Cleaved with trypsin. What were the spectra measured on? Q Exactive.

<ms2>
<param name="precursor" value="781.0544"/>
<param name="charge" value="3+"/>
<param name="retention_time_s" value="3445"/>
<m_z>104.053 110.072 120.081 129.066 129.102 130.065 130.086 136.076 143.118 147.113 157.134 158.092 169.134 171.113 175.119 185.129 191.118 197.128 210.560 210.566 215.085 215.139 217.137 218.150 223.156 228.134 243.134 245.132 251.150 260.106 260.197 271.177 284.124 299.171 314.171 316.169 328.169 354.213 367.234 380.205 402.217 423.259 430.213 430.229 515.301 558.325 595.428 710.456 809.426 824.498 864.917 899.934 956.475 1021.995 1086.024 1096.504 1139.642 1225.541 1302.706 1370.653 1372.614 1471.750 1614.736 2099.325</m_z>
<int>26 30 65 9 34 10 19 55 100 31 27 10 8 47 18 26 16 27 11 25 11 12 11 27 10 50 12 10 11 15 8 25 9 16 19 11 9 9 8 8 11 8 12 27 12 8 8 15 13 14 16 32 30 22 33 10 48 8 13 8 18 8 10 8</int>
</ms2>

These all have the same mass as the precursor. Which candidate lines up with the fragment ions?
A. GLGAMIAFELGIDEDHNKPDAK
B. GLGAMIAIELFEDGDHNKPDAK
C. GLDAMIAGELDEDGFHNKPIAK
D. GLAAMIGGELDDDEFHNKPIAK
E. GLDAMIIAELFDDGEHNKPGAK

B
Tally of matched b and y ions: 13 for A, 17 for B, 5 for C, 4 for D and 4 for E.

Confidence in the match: confident, 99%
Peak labels:
| m/z | ion |
|---|---|
| 147.11 | y(1) |
| 218.15 | y(2) |
| 430.23 | y(4) |
| 558.33 | y(5) |
| 809.43 | y(7) |
| 1096.50 | y(10) |
| 1225.54 | y(11) |
| 1372.61 | y(12) |
| 1614.74 | y(14) |
| 899.93 | y(16)++ |
| 1022.00 | y(18)++ |
| 1086.02 | y(20)++ |
| 171.11 | b(2) |
| 228.13 | b(3) |
| 299.17 | b(4) |
| 430.21 | b(5) |
| 956.48 | b(18)++ |
| 129.10 | y(1)-H2O |
| 130.09 | y(1)-NH3 |
| 143.12 | a(2) |
| 271.18 | a(4) |
| 402.22 | a(5) |
| 129.07 | internal GA |
| 157.13 | internal IA-CO |
| 185.13 | internal IA |
| 215.14 | internal IE-CO |
| 217.14 | internal MI-CO |
| 243.13 | internal IE |
| 245.13 | internal MI |
| 260.11 | internal GAM |
| 284.12 | internal PDA |
| 314.17 | internal AIE |
| 316.17 | internal AMI |
| 380.21 | internal HNK |
| 104.05 | immonium M |
| 110.07 | immonium H |
| 120.08 | immonium F |